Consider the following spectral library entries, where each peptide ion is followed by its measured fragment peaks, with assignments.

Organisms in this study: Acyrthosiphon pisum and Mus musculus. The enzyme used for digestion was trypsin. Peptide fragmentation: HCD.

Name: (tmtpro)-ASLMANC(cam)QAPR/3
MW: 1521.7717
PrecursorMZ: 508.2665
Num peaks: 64
110.071 971
116.017 118
118.998 161
120.081 177
136.076 999
143.118 133
144.048 345
158.092 94 y1-NH3
159.092 118
169.097 91
169.134 468
173.129 132
175.119 636 y1
178.053 358
197.129 214
210.026 239
212.021 102
230.170 254
255.145 169 y2-NH3
272.172 244 y2
284.161 97
305.215 327 cleaved tag
343.209 142 y3
367.160 129
376.252 172 b1
381.168 124
388.288 130
420.241 140
445.273 137 b2-H2O
451.320 668
463.284 615 b2
471.268 122 y4
516.236 222
534.284 516
544.230 205
548.373 192 a3
558.359 131 b3-H2O
576.368 708 b3
587.351 167
595.368 97
605.326 209
611.351 649
614.290 119
628.893 121
629.394 160
631.299 184 y5
669.314 244
670.831 116
684.911 124
696.914 97
707.408 245 b4
733.312 179
734.367 335
743.441 153
745.341 237 y6
756.347 458
795.358 134
796.360 148
799.351 132 y7-NH3
813.368 95
816.378 236 y7
820.344 277
855.414 91
904.474 256
Probability correct: 0.99

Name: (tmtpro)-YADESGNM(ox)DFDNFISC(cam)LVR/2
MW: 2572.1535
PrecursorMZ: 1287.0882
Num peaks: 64
110.071 205
120.081 209 immonium F
136.076 161 immonium Y
138.055 91
175.119 463 y1
178.053 278
183.149 142
204.087 64
210.025 165
211.144 125
227.139 78
229.155 71
230.170 229
243.109 194
253.118 117
269.124 68
281.113 86
285.156 56
305.215 219 cleaved tag
311.171 67
328.198 66
382.209 80
388.289 110
393.225 265
440.283 118 a1
451.320 253
468.278 232 b1
508.252 57
539.316 93 b2
548.373 391
621.290 83
634.334 135 y5
654.343 288 b3
718.389 369
736.314 142
783.385 132 b4
806.461 77
870.419 64 b5
881.453 205
980.518 56
981.522 92
1008.531 396 y8
1041.482 73 b7
1089.548 226
1115.666 85
1116.668 94
1128.595 85
1182.619 65
1202.634 109
1203.634 117
1239.544 64 b9-CH4SO
1246.581 101
1254.627 64
1255.587 999
1270.627 197 y10
1271.629 215 y10 iso1
1280.072 71
1349.706 88
1350.705 162
1374.662 62
1386.654 56
1513.772 82
1514.770 96
1627.809 69
Probability correct: 0.99